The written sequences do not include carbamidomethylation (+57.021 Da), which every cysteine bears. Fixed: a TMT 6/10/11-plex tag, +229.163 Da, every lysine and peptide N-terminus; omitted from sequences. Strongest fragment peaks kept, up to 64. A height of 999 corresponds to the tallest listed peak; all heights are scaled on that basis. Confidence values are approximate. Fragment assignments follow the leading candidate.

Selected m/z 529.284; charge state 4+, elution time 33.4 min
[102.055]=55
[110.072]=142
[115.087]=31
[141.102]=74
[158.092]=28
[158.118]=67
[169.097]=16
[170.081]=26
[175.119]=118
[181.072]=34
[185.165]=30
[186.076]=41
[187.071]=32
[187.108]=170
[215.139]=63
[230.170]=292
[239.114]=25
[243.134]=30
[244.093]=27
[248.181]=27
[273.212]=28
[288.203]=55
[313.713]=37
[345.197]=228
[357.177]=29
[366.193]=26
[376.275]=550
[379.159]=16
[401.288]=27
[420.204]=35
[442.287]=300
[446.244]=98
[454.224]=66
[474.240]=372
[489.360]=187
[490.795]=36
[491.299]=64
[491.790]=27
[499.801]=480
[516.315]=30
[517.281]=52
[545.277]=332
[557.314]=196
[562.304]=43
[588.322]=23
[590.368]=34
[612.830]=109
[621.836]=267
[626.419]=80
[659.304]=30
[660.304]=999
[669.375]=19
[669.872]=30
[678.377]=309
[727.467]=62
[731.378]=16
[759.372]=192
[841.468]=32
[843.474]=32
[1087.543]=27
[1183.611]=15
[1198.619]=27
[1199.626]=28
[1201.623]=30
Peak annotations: 376.275 is y1, 489.360 is y2, 626.419 is y3, 313.713 is y3++, 727.467 is y4, 442.287 is y5++, 499.801 is y6++, 557.314 is y7++, 621.836 is y8++, 678.377 is y9++, 345.197 is b1, 474.240 is b2, 545.277 is b3, 660.304 is b4, 759.372 is b5, 490.795 is y6-H2O++, 612.830 is y8-H2O++, 669.375 is y9-H2O++, 446.244 is a2, 517.281 is a3, 731.378 is a5, 187.071 is int(AD), 215.139 is int(LE-CO), 239.114 is int(TH), 243.134 is int(LE), 102.055 is Imm-E, 110.072 is Imm-H, 230.170 is intact tag, 669.872 is y9-H2O++ isotope
Peptide candidates:
1. DEADVLEDDRTHIK, 99%
Mods: only the fixed ones | Monoisotopic mass: 2113.1057 Da | Backbone bonds with an ion: 13 of 13 | From protein: Titin (Ttn, A2ASS6) | Location: 18644-18657 | Observed mass: 2113.107 Da | Order not shown by the fragments: none

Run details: The sample was taken from Mus musculus. The protease here was trypsin. Setup: Q Exactive, HCD.